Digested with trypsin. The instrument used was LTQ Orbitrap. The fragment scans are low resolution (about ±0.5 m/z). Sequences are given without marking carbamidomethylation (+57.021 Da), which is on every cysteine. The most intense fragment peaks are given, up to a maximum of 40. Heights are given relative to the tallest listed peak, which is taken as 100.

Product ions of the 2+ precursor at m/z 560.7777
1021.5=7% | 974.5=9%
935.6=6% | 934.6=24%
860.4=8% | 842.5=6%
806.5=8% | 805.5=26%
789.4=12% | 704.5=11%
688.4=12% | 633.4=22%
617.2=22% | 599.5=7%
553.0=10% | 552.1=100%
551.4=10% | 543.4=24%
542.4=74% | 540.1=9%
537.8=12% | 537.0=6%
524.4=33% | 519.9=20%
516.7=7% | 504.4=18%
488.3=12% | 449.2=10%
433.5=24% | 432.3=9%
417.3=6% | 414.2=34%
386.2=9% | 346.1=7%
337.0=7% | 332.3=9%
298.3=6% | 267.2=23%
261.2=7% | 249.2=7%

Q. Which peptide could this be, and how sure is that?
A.
#1 VSETAEATANK	near certain, 99%

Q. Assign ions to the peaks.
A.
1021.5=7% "y10" | 974.5=9% "b10"
935.6=6% "y9+i" | 934.6=24% "y9"
860.4=8% "b9" | 842.5=6% "b9-H2O"
806.5=8% "y8+i" | 805.5=26% "y8"
789.4=12% "b8" | 704.5=11% "y7"
688.4=12% "b7" | 633.4=22% "y6"
617.2=22% "b6" | 599.5=7% "b6-H2O"
553.0=10% "?" | 552.1=100% "prec-H2O²⁺"
551.4=10% "?" | 543.4=24% "?"
542.4=74% "?" | 540.1=9% "?"
537.8=12% "?" | 537.0=6% "?"
524.4=33% "?" | 519.9=20% "?"
516.7=7% "?" | 504.4=18% "y5"
488.3=12% "b5" | 449.2=10% "?"
433.5=24% "y4" | 432.3=9% "?"
417.3=6% "b4" | 414.2=34% "?"
386.2=9% "?" | 346.1=7% "?"
337.0=7% "?" | 332.3=9% "y3"
298.3=6% "b3-H2O" | 267.2=23% "?"
261.2=7% "y2" | 249.2=7% "?"

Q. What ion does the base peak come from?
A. At m/z 552.1 the ion is prec-H2O²⁺, which denotes the whole peptide after loss of water.